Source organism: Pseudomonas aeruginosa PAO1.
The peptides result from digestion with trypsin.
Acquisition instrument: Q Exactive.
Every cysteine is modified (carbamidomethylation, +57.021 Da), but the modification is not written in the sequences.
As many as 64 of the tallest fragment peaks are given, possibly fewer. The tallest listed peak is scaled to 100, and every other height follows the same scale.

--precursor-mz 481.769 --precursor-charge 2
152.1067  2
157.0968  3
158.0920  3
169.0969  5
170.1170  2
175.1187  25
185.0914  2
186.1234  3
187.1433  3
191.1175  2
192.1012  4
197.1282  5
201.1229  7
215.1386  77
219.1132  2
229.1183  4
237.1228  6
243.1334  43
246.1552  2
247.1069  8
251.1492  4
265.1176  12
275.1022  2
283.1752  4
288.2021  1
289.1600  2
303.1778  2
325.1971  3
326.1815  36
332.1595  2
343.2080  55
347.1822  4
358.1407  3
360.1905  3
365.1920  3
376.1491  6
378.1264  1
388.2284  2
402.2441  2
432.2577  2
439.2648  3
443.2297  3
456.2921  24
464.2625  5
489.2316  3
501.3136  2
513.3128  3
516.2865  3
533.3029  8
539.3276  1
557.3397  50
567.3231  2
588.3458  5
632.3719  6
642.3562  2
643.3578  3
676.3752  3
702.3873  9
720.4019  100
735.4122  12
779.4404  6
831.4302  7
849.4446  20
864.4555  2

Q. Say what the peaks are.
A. y1-17 (158.0920) | internal PA (169.0969) | y1 (175.1187) | a2 (215.1386) | internal YT-28 (237.1228) | b2 (243.1334) | y2 (246.1552) | internal YT-18 (247.1069) | internal YT (265.1176) | y3-18 (325.1971) | y3-17 (326.1815) | y3 (343.2080) | y4-17 (439.2648) | y4 (456.2921) | b4-18 (489.2316) | y5-18 (539.3276) | y5 (557.3397) | y6-18 (702.3873) | y6 (720.4019) | y7-18 (831.4302) | y7 (849.4446)

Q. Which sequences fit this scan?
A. LEYTIPAR [near certain]
Looks chimeric with: SPFVTSGLR (2+, m/z 482.27): b2 (185.0914) | y2 (288.2021) | b3 (332.1595) | y4 (432.2577) | y5 (533.3029) | y6 (632.3719) | y7 (779.4404)